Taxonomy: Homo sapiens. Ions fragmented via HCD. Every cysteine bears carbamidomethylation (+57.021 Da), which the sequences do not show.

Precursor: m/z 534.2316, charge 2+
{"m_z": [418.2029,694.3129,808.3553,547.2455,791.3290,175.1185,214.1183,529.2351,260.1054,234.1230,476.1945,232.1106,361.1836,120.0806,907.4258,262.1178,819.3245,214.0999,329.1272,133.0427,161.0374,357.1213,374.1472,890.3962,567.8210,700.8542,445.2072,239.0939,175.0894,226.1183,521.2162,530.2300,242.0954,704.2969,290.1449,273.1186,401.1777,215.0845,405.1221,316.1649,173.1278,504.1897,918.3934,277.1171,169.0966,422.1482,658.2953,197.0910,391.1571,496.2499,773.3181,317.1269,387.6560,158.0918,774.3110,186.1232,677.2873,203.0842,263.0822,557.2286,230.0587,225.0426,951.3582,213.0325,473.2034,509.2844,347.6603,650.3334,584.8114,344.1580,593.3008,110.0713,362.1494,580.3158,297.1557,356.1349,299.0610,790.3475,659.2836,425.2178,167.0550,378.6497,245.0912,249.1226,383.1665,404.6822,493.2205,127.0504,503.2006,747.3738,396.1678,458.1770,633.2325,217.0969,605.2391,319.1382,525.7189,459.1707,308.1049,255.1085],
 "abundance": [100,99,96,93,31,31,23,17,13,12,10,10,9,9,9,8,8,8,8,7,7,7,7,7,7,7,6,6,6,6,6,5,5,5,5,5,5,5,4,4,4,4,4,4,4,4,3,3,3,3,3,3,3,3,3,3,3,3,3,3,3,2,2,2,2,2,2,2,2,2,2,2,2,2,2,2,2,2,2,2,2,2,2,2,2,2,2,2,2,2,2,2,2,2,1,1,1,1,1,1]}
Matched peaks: y1 +R 175.1185 | y2 +D 290.1449 | y3 +A 361.1836 | y4 +G 418.2029 | y5 +E 547.2455 | y6 +F 694.3129 | y6 2+ 347.6603 | y7 +N 808.3553 | y7 2+ 404.6822 | y8 +V 907.4258 | b2 +CV 260.1054 | b3 +N 374.1472 | b4 +F 521.2162 | y1-NH3 158.0918 | y2-NH3 273.1186 | y3-NH3 344.1580 | y4-NH3 401.1777 | y5-H2O 529.2351 | y6-NH3 677.2873 | y7-H2O 790.3475 | y7-NH3 791.3290 | y7-NH3 2+ 396.1678 | y8-NH3 890.3962 | y8-H2O 2+ 445.2072 | b2-H2O 242.0954 | b3-H2O 356.1349 | b3-NH3 357.1213 | b4-H2O 503.2006 | b4-NH3 504.1897 | b5-NH3 633.2325 | a1 133.0427 | a2 232.1106 | a4 493.2205 | prec-NH3 2+ 525.7189 | int VN-CO 186.1232 | int VN 214.1183 | int NF-CO 234.1230 | int FE-CO 249.1226 | int NF 262.1178 | int FE 277.1171 | int NFE 391.1571 | Imm-F 120.0806
Likeliest peptide: CVNFEGADR
Conf.: confident, 99%
Close rivals: none
Modifications: only the fixed ones
Chemical formula: C43H66N14O16S
Matched intensity: 77%
Precursor neutral mass: 1066.449 Da